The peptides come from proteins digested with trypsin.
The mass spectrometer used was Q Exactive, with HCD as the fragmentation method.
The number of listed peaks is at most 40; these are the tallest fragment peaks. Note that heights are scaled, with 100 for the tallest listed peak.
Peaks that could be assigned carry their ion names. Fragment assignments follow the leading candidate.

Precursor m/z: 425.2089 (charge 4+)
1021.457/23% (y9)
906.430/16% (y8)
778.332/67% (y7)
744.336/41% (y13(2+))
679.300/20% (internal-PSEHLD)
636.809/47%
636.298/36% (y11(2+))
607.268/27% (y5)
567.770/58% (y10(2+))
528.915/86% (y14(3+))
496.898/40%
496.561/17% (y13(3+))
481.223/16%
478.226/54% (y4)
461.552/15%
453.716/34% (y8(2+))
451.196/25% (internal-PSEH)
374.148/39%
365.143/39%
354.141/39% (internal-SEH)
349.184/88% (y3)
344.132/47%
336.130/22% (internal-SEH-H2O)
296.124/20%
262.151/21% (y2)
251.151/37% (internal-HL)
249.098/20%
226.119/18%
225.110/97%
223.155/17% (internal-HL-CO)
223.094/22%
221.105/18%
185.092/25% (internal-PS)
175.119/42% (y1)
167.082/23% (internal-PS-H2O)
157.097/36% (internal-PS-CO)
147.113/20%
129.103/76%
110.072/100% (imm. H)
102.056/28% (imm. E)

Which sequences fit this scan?
LPSEHLDKGNEESSR, firm, 99%

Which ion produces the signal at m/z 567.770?
The peak at m/z 567.770 belongs to y10(2+), i.e. the last 10 residues (LDKGNEESSR), charge 2+.

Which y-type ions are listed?
y1, y2, y3, y4, y5, y7, y8, y9, y10, y11, y13 and y14.